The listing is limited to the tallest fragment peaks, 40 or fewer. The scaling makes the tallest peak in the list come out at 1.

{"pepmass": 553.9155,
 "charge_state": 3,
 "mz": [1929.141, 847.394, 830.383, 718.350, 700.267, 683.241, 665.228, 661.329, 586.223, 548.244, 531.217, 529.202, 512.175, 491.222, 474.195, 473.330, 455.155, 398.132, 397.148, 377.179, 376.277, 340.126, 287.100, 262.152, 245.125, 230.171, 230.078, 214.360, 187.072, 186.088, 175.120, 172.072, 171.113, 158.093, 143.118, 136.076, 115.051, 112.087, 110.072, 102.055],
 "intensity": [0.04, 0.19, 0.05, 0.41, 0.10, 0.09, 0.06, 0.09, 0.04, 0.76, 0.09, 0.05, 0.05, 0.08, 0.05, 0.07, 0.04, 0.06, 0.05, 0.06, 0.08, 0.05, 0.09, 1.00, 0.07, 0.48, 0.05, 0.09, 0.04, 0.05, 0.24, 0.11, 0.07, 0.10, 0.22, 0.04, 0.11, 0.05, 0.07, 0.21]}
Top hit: GGGGGQDNGLEGLGNDSR (99%)
Calculated monoisotopic mass: 1658.7245 Da; Mass error: +0.1 ppm; Bonds covered: 12 of 17; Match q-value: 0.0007; Species: Homo sapiens; Measured neutral mass: 1658.725 Da
Annotation: y1 175.120, y2 262.152, y3 377.179, y4 491.222, y5 548.244, y6 661.329, y7 718.350, y8 847.394, b2 115.051, b3 172.072, b7 529.202, b9 700.267, y1-NH3 158.093, y2-NH3 245.125, y4-NH3 474.195, y5-NH3 531.217, b6-NH3 397.148, b7-NH3 512.175, b9-NH3 683.241, int(GL-CO) 143.118, int(GL) 171.113, int(GQ) 186.088, int(EG) 187.072, int(DN) 230.078, int(DNG) 287.100, immonium E 102.055, immonium R-NH3 112.087

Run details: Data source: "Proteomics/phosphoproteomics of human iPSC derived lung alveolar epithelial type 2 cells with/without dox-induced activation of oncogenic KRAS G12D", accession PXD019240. Sample from Homo sapiens. Conditions of this sample: strain: iPSC line with NKX2-1 GFP and SFTPC tdTomato reporters; material: iPSC-derived alveolar epithelial type 2 cells; genotype: doxycycline-inducible KRAS G12D in AAVS1; extract: whole proteome; tmt mix: doxycycline vs vehicle. Enzymatic digestion was performed using trypsin. The instrument used was Q Exactive HF-X. Multiply charged fragments may be listed at their singly charged m/z, since the data were charge-deconvoluted.